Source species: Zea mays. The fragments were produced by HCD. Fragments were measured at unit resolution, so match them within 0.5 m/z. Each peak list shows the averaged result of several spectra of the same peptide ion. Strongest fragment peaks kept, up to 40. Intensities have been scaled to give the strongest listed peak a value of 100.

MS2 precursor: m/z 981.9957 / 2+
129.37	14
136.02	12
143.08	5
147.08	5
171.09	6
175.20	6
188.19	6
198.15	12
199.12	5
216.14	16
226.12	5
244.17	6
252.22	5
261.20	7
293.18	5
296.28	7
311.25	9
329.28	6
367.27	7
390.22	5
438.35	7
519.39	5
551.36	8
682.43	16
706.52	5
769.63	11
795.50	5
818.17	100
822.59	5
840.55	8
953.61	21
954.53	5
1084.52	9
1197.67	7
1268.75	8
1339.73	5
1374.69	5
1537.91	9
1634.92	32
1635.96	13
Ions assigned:
imm Y 136.02
y1+ 147.08
a2+ 188.19
b2-H2O+ 198.15
b2+ 216.14
y2-NH3+ 244.17
y2+ 261.20
b3-H2O+ 311.25
b3+ 329.28
y3+ 390.22
y4+ 519.39
y5+ 682.43
y14++ 769.63
y6+ 795.50
y15++ 818.17
y8+ 953.61
y8+ M+1 954.53
y9+ 1084.52
y10+ 1197.67
y11+ 1268.75
y12+ 1339.73
y14+ 1537.91
y15+ 1634.92
y15+ M+1 1635.96
Candidates:
  NTLPPTAALMSAIYEENK, probability 0.99
Modified residues: none
Formula: C86H139N21O29S
Monoisotopic mass: 1961.9768 Da
Explained intensity: 76%
Backbone bonds with an ion: 14 of 17